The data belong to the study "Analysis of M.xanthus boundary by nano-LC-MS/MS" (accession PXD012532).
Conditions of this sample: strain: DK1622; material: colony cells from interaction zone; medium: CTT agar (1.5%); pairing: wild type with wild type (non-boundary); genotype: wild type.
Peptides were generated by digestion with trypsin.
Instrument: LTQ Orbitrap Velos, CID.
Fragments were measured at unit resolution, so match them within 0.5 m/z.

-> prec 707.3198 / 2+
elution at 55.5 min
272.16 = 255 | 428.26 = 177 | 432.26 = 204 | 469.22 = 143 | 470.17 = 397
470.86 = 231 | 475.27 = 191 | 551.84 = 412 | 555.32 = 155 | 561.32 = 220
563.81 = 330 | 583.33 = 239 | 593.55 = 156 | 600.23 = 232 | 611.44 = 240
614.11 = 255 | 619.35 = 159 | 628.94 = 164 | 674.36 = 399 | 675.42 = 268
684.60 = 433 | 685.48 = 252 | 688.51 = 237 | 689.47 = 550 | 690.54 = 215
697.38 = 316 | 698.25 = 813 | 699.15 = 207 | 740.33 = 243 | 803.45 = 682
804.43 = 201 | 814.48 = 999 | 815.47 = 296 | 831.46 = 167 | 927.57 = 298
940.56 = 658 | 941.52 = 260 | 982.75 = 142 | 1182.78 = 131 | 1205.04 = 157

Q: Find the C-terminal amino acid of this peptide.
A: Arginine (R).

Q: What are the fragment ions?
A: 432.26 y4; 470.86 y8++; 561.32 y5; 563.81 y9++; 583.33 a5; 611.44 b5 or b11-H2O++; 619.35 y10-H2O++; 674.36 y6; 698.25 parent-H2O++; 740.33 b6; 803.45 y7; 804.43 y7 isotope; 940.56 y8; 941.52 y8 isotope

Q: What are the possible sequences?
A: SAEWHELEAEGR
How sure: near certain

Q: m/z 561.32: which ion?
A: m/z 561.32 is y5: the last 5 residues (EAEGR), charge 1+.

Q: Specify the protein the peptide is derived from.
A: Peptide deformylase (def, Q1CVW8), residues 112 to 123.

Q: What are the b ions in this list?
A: b6.

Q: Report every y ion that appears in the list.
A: y4, y5, y6, y7, y8 and y9.